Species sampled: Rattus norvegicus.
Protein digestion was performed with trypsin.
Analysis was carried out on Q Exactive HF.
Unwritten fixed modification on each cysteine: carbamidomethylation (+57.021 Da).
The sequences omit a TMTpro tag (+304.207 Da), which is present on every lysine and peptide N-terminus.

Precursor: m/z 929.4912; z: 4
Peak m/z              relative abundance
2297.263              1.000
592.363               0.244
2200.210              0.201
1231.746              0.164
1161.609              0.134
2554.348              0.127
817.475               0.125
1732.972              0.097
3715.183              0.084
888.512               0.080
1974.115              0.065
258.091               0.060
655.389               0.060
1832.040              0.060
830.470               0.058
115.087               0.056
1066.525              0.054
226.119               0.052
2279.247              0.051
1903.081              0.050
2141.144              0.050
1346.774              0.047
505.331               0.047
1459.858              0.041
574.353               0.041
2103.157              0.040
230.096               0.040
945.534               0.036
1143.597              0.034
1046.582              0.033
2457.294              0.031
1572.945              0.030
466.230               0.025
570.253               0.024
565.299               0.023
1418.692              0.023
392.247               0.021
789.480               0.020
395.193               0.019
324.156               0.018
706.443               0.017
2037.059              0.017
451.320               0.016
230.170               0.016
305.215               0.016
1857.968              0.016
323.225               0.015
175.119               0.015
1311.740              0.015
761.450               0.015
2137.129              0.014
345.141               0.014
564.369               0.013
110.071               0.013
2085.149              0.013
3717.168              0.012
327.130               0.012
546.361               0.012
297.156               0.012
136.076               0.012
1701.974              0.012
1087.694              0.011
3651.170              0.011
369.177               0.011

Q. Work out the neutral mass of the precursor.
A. In daltons, 3713.936, from (m/z − 1.00728) × 4.

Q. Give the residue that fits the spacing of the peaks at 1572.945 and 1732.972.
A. Measured gap 160.027 versus residue mass 160.031: a match to cysteine (C) with carbamidomethylation.

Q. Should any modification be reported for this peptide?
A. No, there is none to report.

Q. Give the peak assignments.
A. 175.119 y1, 226.119 internal PQ, 230.096 internal PC-CO, 258.091 internal PC, 297.156 internal PQA, 305.215 intact tag, 324.156 internal PPE, 345.141 internal AGTD, 369.177 internal PEAA, 392.247 b1, 395.193 internal PPEA, 466.230 internal PPEAA, 505.331 b2, 564.369 a3, 565.299 internal PPEAAV, 570.253 internal PQAGTD, 574.353 b3-H2O, 592.363 b3, 655.389 y6, 789.480 a5, 817.475 b5, 888.512 b6, 945.534 b7, 1046.582 b8, 1087.694 y7, 1143.597 b9-H2O, 1161.609 b9, 1231.746 y9, 1346.774 y10, 1418.692 b11, 1459.858 y11, 1572.945 y12, 1732.972 y13, 1832.040 y14, 1857.968 precursor^2, 1903.081 y15, 1974.115 y16, 2085.149 y17-H2O, 2103.157 y17, 2200.210 y18, 2279.247 y19-H2O, 2297.263 y19, 2457.294 y20, 2554.348 y21

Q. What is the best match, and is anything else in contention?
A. SLSPQAGTDPCPPEAAVCLLDGSKPVNLGR [0.99]

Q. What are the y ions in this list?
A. y1, y6, y7, y9, y10, y11, y12, y13, y14, y15, y16, y17, y18, y19, y20 and y21.

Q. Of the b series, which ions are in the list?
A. b1, b2, b3, b5, b6, b7, b8, b9 and b11.